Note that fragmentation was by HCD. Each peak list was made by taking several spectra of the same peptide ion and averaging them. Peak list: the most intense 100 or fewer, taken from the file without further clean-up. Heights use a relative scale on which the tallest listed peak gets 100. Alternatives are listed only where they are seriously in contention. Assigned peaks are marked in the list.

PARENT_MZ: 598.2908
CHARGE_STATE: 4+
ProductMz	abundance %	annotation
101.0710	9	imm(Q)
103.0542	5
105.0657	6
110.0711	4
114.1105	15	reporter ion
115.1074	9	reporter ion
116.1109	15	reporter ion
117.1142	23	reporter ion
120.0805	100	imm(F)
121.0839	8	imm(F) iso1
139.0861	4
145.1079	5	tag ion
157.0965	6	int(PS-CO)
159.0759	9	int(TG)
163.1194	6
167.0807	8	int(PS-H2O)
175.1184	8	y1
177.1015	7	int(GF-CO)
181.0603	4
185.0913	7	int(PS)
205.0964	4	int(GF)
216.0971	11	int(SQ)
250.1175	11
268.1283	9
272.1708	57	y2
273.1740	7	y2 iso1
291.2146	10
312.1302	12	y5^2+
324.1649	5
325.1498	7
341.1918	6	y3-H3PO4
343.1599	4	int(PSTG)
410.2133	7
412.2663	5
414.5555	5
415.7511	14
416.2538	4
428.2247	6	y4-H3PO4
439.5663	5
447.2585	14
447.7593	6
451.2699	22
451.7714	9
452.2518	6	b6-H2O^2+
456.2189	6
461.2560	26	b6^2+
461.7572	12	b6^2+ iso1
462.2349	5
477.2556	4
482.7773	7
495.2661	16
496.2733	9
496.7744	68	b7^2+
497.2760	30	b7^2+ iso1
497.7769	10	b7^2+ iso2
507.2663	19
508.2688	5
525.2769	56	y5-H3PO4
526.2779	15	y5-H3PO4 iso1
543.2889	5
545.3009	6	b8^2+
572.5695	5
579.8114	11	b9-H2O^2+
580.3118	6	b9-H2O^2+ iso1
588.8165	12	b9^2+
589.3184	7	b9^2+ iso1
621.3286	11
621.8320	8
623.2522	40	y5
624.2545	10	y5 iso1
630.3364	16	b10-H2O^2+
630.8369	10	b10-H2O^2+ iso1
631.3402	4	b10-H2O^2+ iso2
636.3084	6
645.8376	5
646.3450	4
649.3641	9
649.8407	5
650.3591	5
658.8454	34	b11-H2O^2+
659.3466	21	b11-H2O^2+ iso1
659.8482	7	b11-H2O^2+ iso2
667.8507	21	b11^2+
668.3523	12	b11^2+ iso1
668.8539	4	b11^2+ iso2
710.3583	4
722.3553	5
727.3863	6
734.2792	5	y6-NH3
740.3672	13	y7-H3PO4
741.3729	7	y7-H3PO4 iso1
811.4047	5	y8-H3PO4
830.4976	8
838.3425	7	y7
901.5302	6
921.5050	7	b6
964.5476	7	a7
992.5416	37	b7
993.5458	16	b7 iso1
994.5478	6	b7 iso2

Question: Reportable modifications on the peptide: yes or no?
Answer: Yes, record an iTRAQ 4-plex tag on the N-terminus, an iTRAQ 4-plex tag on K1, carbamidomethylation on C6 and phosphorylation on S18.

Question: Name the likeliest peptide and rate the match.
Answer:
  [iTRAQ4plex]-K[iTRAQ4plex]LSGSC[Carbamidomethyl]APSTGFASQPSS[Phospho]PR (near certain)

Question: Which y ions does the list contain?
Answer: y1, y2, y5 and y7.